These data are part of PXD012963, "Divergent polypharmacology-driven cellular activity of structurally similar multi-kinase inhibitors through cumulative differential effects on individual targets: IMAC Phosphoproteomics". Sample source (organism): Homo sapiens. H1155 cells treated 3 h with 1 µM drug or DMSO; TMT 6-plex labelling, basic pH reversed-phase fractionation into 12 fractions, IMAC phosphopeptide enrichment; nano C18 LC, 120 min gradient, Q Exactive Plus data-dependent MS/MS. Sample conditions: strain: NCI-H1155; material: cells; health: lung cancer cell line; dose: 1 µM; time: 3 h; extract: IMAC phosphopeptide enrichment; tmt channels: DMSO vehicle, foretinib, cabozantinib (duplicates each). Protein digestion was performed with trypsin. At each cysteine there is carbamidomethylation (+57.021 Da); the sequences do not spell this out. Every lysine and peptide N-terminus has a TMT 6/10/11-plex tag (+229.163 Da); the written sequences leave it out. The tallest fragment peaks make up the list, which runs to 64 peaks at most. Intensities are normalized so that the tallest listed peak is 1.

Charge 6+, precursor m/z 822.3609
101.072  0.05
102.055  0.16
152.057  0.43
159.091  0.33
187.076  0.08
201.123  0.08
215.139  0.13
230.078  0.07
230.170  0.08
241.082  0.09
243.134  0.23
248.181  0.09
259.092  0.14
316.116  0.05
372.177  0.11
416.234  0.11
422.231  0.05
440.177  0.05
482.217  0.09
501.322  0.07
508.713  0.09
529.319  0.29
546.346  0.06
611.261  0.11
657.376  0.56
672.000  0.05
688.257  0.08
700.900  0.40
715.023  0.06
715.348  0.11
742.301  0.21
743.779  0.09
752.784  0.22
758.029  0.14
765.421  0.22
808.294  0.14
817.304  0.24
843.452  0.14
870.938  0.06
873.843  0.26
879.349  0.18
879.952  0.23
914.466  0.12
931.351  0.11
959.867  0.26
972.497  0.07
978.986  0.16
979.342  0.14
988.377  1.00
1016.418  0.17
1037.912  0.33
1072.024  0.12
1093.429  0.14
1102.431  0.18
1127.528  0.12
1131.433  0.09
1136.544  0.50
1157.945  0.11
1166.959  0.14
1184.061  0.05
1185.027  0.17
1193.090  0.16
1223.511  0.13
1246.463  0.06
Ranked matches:
- EGIQWEAKEDNS[+79.9663]EGEEILEEVGGDLEEEDDHHMEFCR as its M+1 isotope (confidence 99%)
Chemical formula: C198[13C]8H310N51[15N]2O81PS2
Share of listed intensity explained: 85%
Bonds covered: 26 of 36
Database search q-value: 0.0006
Source protein: Chromodomain-helicase-DNA-binding protein 4 (CHD4, Q14839)
Protein positions: 417-453
Precursor neutral mass: 4928.122 Da (M+1 peak)
Peak identities: 101.072 -> imm Q | 102.055 -> imm E | 159.091 -> imm W | 215.139 -> internal-EI-CO | 230.078 -> internal-DN | 230.170 -> tag ion | 241.082 -> internal-EE-H2O | 243.134 -> internal-EI | 259.092 -> internal-EE | 372.177 -> internal-EEI | 416.234 -> b2 | 440.177 -> y6(2+) | 482.217 -> y3 | 501.322 -> a3 | 508.713 -> y7(2+) | 529.319 -> b3 | 611.261 -> y4 | 657.376 -> b4 | 688.257 -> y10(2+) | 700.900 -> b8(2+) | 742.301 -> y5 | 743.779 -> y11-H2O(2+) | 752.784 -> y11(2+) | 765.421 -> b9(2+) | 808.294 -> y12-H2O(2+) | 817.304 -> y12(2+) | 843.452 -> b5 | 870.938 -> b11-H2O(2+) | 873.843 -> y13(2+) | 879.349 -> y6 | 879.952 -> b11(2+) | 914.466 -> b12-H3PO4(2+) | 931.351 -> y14(2+) | 959.867 -> y15(2+) | 972.497 -> b6 | 978.986 -> b13-H3PO4(2+) | 988.377 -> y16(2+) | 1016.418 -> y7 | 1037.912 -> y17(2+) | 1072.024 -> b15-H3PO4(2+) | 1093.429 -> y18-H2O(2+) | 1102.431 -> y18(2+) | 1131.433 -> y8 | 1136.544 -> b16-H3PO4(2+) | 1157.945 -> y19-H2O(2+) | 1166.959 -> y19(2+) | 1193.090 -> b17-H3PO4(2+) | 1223.511 -> y20(2+) | 1246.463 -> y9